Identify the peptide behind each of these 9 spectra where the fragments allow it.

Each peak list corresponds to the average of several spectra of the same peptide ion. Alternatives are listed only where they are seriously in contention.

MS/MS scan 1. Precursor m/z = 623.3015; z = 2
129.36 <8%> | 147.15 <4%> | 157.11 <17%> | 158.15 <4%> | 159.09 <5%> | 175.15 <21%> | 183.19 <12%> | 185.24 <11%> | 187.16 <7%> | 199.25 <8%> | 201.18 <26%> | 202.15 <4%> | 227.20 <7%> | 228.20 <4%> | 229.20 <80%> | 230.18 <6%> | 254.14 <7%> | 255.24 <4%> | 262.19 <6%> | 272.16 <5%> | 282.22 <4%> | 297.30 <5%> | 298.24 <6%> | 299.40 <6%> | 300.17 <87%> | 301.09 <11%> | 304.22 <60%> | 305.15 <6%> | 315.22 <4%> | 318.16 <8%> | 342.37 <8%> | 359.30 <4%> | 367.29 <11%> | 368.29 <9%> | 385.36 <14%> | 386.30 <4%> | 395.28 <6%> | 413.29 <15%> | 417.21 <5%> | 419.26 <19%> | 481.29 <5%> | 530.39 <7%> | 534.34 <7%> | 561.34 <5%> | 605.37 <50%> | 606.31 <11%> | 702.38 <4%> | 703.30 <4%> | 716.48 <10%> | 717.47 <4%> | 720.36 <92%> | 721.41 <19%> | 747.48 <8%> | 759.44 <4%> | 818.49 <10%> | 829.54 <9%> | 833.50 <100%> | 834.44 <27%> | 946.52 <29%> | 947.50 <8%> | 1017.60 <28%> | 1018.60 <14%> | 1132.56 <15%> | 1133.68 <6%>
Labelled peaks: {"175.15": "y1", "304.22": "y2", "419.26": "y3", "534.34": "y4", "605.37": "y5", "720.36": "y6", "833.50": "y7", "417.21": "y7++", "946.52": "y8", "1017.60": "y9", "1132.56": "y10", "229.20": "b2", "300.17": "b3", "413.29": "b4", "157.11": "y1-H2O", "702.38": "y6-H2O", "703.30": "y6-NH3", "282.22": "b3-H2O", "395.28": "b4-H2O", "201.18": "a2", "272.16": "a3", "385.36": "a4", "606.31": "y5 iso1", "721.41": "y6 iso1", "834.44": "y7 iso1", "947.50": "y8 iso1", "1018.60": "y9 iso1", "1133.68": "y10 iso1"}
Potential peptides:
1. LDALLDADDER (99%)

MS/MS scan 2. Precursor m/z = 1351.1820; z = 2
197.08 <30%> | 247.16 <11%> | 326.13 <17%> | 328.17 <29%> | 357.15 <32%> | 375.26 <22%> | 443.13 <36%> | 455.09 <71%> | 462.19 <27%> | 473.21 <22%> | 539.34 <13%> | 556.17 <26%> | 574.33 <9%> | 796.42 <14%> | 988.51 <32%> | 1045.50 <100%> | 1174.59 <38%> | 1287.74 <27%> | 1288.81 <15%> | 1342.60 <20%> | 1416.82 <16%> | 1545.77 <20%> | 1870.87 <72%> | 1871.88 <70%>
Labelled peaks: {"375.26": "y3", "462.19": "y4", "988.51": "y10", "1045.50": "y11", "1174.59": "y12", "1287.74": "y13", "1416.82": "y14", "1545.77": "y15", "1870.87": "y18", "357.15": "b3", "455.09": "b4-NH3", "1288.81": "y13 iso1", "1871.88": "y18 iso1"}
Potential peptides:
1. QIDDIVFPLDEELEGPASSIASSLR (90%)

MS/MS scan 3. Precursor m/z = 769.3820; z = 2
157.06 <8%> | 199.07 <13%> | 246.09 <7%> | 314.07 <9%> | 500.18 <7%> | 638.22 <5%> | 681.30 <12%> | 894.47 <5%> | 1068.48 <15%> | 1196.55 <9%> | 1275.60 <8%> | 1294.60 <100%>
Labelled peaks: {"681.30": "y5", "1196.55": "y10", "157.06": "y1-H2O", "1275.60": "y11-H2O", "638.22": "y11-H2O++", "314.07": "a3"}
Potential peptides:
1. PM(ox)PESSVIIYETR (60%)
2. something else (40%)

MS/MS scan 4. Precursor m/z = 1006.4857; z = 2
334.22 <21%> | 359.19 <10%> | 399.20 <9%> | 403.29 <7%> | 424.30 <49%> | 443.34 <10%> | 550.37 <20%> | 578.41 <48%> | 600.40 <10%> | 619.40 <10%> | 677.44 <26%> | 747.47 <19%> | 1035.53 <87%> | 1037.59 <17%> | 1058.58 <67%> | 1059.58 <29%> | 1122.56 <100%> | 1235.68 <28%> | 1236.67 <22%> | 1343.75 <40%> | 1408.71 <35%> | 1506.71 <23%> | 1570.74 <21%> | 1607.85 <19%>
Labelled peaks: {"578.41": "y6", "677.44": "y7", "1035.53": "y10", "1122.56": "y11", "1235.68": "y12", "1570.74": "y15", "424.30": "b4-H2O", "1236.67": "y12 iso1"}
Potential peptides:
1. NILTYGDISPNM(ox)VSSAADK (90%)

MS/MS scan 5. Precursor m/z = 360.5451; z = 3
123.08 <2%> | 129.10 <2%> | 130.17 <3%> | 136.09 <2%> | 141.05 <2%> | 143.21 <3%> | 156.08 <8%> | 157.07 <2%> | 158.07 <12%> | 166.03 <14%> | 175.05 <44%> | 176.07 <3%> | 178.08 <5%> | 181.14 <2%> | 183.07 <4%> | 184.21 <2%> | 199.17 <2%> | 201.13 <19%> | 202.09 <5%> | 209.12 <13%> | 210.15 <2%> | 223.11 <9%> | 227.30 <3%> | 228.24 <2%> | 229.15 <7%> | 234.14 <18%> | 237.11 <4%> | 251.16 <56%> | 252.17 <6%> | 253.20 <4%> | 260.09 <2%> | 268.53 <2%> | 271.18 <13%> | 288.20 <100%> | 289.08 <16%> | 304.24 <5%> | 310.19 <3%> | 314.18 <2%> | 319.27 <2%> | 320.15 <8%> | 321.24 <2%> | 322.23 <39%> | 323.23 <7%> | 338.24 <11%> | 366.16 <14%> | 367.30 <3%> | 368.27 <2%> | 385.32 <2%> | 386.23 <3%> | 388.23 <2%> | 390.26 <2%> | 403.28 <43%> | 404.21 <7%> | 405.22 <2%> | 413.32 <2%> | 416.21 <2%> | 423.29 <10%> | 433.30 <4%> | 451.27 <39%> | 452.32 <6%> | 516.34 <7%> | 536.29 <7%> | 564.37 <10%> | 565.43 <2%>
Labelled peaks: {"175.05": "y1", "288.20": "y2", "403.28": "y3", "516.34": "y4", "251.16": "b2", "322.23": "b3", "451.27": "b4", "564.37": "b5", "158.07": "y1-NH3", "271.18": "y2-NH3", "304.24": "b3-H2O", "223.11": "a2", "404.21": "y3 iso1", "452.32": "b4 iso1", "565.43": "b5 iso1"}
Potential peptides:
1. LHAEILDLR (99%)

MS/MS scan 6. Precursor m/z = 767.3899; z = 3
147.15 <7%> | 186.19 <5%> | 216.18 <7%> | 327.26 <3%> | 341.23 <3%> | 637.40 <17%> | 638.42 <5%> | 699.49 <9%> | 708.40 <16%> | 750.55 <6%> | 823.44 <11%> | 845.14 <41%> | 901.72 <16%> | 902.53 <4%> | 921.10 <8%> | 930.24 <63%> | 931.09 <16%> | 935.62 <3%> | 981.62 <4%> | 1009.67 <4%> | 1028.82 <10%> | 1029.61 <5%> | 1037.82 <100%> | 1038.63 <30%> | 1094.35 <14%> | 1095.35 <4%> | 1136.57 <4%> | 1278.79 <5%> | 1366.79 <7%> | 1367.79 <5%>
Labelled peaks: {"147.15": "y1", "637.40": "y6", "708.40": "y7", "823.44": "y8", "1136.57": "y11", "845.14": "y16++", "901.72": "y17++", "930.24": "y18++", "1037.82": "y20++", "1094.35": "y21++", "186.19": "y2-H2O", "921.10": "y18-H2O++", "1028.82": "y20-H2O++", "638.42": "y6 iso1"}
Potential peptides:
1. LLSQGLGLRPEALEDASC(cam)ADGK (90%)

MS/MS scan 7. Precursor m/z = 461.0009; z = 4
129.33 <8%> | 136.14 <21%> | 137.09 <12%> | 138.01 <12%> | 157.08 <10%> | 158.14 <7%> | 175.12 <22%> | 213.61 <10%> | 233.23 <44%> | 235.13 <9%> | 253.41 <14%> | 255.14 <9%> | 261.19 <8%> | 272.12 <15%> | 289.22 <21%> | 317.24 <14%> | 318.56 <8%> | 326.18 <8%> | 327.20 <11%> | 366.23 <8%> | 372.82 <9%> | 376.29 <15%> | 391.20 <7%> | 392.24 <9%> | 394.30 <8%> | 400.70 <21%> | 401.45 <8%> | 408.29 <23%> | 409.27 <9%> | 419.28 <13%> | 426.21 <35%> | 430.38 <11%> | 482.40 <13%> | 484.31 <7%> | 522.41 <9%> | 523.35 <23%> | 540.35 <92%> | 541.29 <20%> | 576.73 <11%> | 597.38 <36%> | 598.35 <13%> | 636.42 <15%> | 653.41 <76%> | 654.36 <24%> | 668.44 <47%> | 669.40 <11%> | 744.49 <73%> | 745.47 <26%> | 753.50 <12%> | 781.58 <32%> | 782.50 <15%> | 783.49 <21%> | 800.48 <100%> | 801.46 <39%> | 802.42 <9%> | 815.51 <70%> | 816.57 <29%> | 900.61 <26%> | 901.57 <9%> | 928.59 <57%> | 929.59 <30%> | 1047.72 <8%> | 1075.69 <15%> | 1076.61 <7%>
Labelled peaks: {"175.12": "y1", "289.22": "y2", "426.21": "y3", "540.35": "y4", "653.41": "y5", "327.20": "y5++", "800.48": "y6", "576.73": "y14+++", "261.19": "b2", "376.29": "b3", "928.59": "b8", "408.29": "y3-H2O", "636.42": "y5-NH3", "783.49": "y6-NH3", "233.23": "a2", "541.29": "y4 iso1", "654.36": "y5 iso1", "801.46": "y6 iso1", "929.59": "b8 iso1"}
Potential peptides:
1. LFDRPLDAIFLNHNR (98%)

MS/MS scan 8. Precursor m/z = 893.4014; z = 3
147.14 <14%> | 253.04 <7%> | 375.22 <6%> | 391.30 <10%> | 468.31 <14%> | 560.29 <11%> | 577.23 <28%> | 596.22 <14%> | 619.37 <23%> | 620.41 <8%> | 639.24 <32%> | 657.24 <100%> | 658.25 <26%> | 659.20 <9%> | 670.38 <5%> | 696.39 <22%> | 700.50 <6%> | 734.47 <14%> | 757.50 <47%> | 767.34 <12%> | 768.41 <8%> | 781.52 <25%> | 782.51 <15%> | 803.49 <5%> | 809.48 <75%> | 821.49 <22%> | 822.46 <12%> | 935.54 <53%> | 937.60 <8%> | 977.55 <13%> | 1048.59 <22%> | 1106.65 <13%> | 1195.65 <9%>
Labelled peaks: {"147.14": "y1", "619.37": "y6", "734.47": "y7", "821.49": "y8", "935.54": "y9", "468.31": "y9++", "1048.59": "y10", "1195.65": "y11", "639.24": "b5", "696.39": "b6", "809.48": "b7", "977.55": "b9", "1106.65": "b10", "375.22": "y3-NH3", "803.49": "y8-H2O", "781.52": "a7", "620.41": "y6 iso1", "822.46": "y8 iso1"}
Potential peptides:
1. LLHDC(cam)GLPAEDM(ox)DFINSDGAVMNK (99%)

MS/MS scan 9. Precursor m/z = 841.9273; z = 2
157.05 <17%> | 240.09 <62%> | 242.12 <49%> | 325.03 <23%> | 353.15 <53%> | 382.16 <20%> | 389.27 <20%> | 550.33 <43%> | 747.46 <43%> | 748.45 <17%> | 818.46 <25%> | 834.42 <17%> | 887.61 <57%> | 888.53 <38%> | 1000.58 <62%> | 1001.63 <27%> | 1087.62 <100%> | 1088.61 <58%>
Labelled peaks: {"389.27": "y3", "747.46": "y7", "818.46": "y8", "157.05": "y1-H2O", "887.61": "y9-H3PO4", "1000.58": "y10-H3PO4", "1087.62": "y11-H3PO4", "240.09": "b2-NH3", "353.15": "b3-NH3", "748.45": "y7 iso1", "888.53": "y9-H3PO4 iso1", "1001.63": "y10-H3PO4 iso1", "1088.61": "y11-H3PO4 iso1"}
Potential peptides:
1. QQLQSIS(ph)ASLASLTR (75%)
2. QQLQS(ph)ISASLASLTR (10%)
3. something else (15%)
Same sequence; the site is what is uncertain.

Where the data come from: This sample is of Zea mays origin. Ion dissociation was performed by HCD. Fragment masses are of low resolution, good to about 0.5 m/z.